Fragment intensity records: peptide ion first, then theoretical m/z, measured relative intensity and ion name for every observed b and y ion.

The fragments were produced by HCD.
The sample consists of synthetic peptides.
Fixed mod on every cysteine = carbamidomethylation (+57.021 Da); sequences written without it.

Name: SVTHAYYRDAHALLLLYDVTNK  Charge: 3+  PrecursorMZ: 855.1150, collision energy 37
[
743.365[1000] [b13 2+]
686.823[980] [b12 2+]
651.305[891] [b11 2+]
799.907[549] [b14 2+]
147.113[548] [y1]
261.156[539] [y2]
362.203[429] [y3]
187.108[378] [b2]
425.214[284] [b4]
461.272[280] [y4]
1164.543[242] [b10]
856.449[206] [b15 2+]
994.523[187] [b17 2+]
1093.506[183] [b9]
496.251[183] [b5]
852.446[165] [y7]
]

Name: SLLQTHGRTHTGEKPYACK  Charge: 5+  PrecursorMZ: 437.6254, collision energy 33
[
581.618[1000] [y15 3+]
638.297[908] [y5]
319.652[802] [y5 2+]
547.935[555] [y14 3+]
307.143[497] [y2]
378.181[452] [y3]
541.244[431] [y4]
201.123[396] [b2]
147.113[278] [y1]
752.870[229] [y13 2+]
502.249[228] [y13 3+]
624.304[202] [y16 3+]
527.255[191] [y9 2+]
821.399[95] [y14 2+]
766.392[82] [y6]
952.456[81] [y8]
661.999[71] [y17 3+]
476.731[64] [y8 2+]
383.699[55] [y6 2+]
871.923[54] [y15 2+]
646.309[52] [y11 2+]
1053.503[44] [y9]
483.242[35] [y12 3+]
271.126[24] [y4 2+]
]

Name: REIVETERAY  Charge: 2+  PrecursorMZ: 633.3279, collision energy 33
[
507.272[1000] [b8 2+]
627.346[609] [b5]
857.436[441] [b7]
639.310[433] [y5]
980.505[420] [y8]
1109.547[409] [y9]
409.219[399] [y3]
182.081[281] [y1]
867.421[270] [y7]
542.791[237] [b9 2+]
728.394[221] [b6]
498.303[213] [b4]
253.118[206] [y2]
768.352[171] [y6]
286.151[139] [b2]
399.235[83] [b3]
538.262[35] [y4]
]

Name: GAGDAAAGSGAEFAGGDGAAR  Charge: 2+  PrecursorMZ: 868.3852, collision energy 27
[
1222.545[1000] [y14]
1293.582[702] [y15]
1078.491[458] [y12]
1364.619[307] [y16]
1165.523[300] [y13]
603.284[289] [y7]
821.390[286] [y9]
372.151[253] [b5]
950.433[252] [y10]
443.188[247] [b6]
674.322[240] [y8]
374.215[226] [y4]
514.226[216] [b7]
301.114[182] [b4]
1021.470[168] [y11]
546.263[80] [y6]
175.119[70] [y1]
658.279[60] [b9]
571.247[59] [b8]
1435.656[48] [y17]
786.338[45] [b11]
804.356[43] [y19 2+]
915.380[42] [b12]
246.156[42] [y2]
647.295[41] [y15 2+]
1133.486[38] [b14]
129.066[35] [b2]
682.813[34] [y16 2+]
718.332[31] [y17 2+]
1062.449[27] [b13]
715.301[26] [b10]
489.242[22] [y5]
317.193[20] [y3]
611.776[19] [y14 2+]
186.087[19] [b3]
]

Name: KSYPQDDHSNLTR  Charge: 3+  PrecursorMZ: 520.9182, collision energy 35
[
591.779[1000] [y10 2+]
590.326[250] [y5]
673.310[137] [y11 2+]
957.438[114] [y8]
727.385[114] [y6]
1182.550[85] [y10]
716.826[83] [y12 2+]
503.294[80] [y4]
421.709[71] [y7 2+]
175.119[69] [y1]
543.252[68] [y9 2+]
364.196[63] [y6 2+]
842.411[62] [y7]
1085.497[60] [y9]
276.167[34] [y2]
379.198[32] [b3]
479.223[31] [y8 2+]
834.363[31] [b7]
719.336[30] [b6]
216.134[27] [b2]
389.251[22] [y3]
586.752[9] [b10 2+]
529.731[7] [b9 2+]
604.309[6] [b5]
476.250[5] [b4]
]

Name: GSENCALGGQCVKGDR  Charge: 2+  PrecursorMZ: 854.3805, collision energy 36
[
976.463[1000] [y9]
1089.547[368] [y10]
1160.584[281] [y11]
347.167[279] [y3]
175.119[190] [y1]
475.262[157] [y4]
919.441[143] [y8]
574.331[68] [y5]
388.146[61] [b4]
734.361[53] [y6]
]

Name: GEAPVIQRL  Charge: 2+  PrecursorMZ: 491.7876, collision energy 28
[
363.237[1000] [y6 2+]
187.071[392] [b2]
725.467[339] [y6]
529.346[245] [y4]
398.756[172] [y7 2+]
628.414[114] [y5]
258.108[103] [b3]
416.262[100] [y3]
796.504[67] [y7]
288.203[28] [y2]
355.161[17] [b4]
454.230[10] [b5]
426.240[10] [b8 2+]
314.711[8] [y5 2+]
567.314[5] [b6]
132.102[4] [y1]
265.176[2] [y4 2+]
695.372[1] [b7]
851.473[1] [b8]
]

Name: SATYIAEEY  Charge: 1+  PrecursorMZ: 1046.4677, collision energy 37
[
260.124[1000] [b3]
159.076[297] [b2]
182.081[179] [y1]
423.187[152] [b4]
536.271[39] [b5]
311.124[14] [y2]
607.309[10] [b6]
]

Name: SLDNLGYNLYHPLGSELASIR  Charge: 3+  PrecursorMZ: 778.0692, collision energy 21
[
895.465[1000] [y16 2+]
1066.542[285] [y19 2+]
543.277[202] [b5]
785.423[165] [y14 2+]
866.954[163] [y15 2+]
201.123[131] [b2]
952.007[122] [y17 2+]
1009.029[106] [y18 2+]
590.328[80] [y11 2+]
671.859[73] [y12 2+]
430.193[71] [b4]
316.150[60] [b3]
728.401[49] [y13 2+]
1042.589[47] [y10]
521.798[33] [y10 2+]
600.299[19] [b6]
832.452[16] [y8]
645.809[11] [b11 2+]
1179.648[9] [y11]
1290.611[9] [b11]
990.489[8] [b9]
945.536[7] [y9]
877.405[7] [b8]
1153.552[6] [b10]
559.356[6] [y5]
375.235[5] [y3]
1342.711[5] [y12]
175.119[4] [y1]
446.272[4] [y4]
775.431[4] [y7]
]

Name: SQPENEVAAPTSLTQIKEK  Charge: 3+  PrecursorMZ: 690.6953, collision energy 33
[
1144.657[1000] [y10]
216.098[958] [b2]
572.832[544] [y10 2+]
746.441[451] [y6]
1286.731[428] [y12]
927.994[400] [y17 2+]
1215.694[319] [y11]
946.557[294] [y8]
1047.604[208] [y9]
147.113[207] [y1]
404.250[174] [y3]
517.334[170] [y4]
645.393[168] [y5]
1385.800[167] [y13]
859.525[141] [y7]
814.946[130] [y15 2+]
442.193[82] [b4]
608.351[81] [y11 2+]
643.869[78] [y12 2+]
276.155[49] [y2]
]

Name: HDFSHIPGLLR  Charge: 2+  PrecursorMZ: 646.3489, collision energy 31
[
555.361[1000] [y5]
253.093[691] [b2]
1039.605[558] [y9]
892.536[333] [y8]
668.445[283] [y6]
805.504[270] [y7]
1154.632[262] [y10]
737.337[245] [b6]
577.819[227] [y10 2+]
175.119[167] [y1]
624.253[167] [b5]
487.194[146] [b4]
400.162[132] [b3]
520.306[62] [y9 2+]
458.309[36] [y4]
288.203[34] [y2]
403.256[30] [y7 2+]
1117.579[20] [b10]
446.772[19] [y8 2+]
502.751[15] [b9 2+]
559.293[15] [b10 2+]
891.411[13] [b8]
1004.495[10] [b9]
401.287[9] [y3]
834.389[8] [b7]
]

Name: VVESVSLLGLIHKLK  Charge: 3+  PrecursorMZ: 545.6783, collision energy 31
[
718.945[1000] [y13 2+]
808.540[459] [y7]
199.144[441] [b2]
768.480[295] [y14 2+]
654.424[266] [y12 2+]
921.624[252] [y8]
561.374[245] [y10 2+]
1121.740[172] [y10]
610.908[128] [y11 2+]
525.351[127] [y4]
638.435[98] [y5]
147.113[86] [y1]
388.292[82] [y3]
260.197[81] [y2]
1034.708[76] [y9]
461.316[58] [y8 2+]
751.519[57] [y6]
517.858[46] [y9 2+]
328.187[39] [b3]
415.219[34] [b4]
404.774[22] [y7 2+]
1220.809[21] [y11]
319.721[13] [y5 2+]
]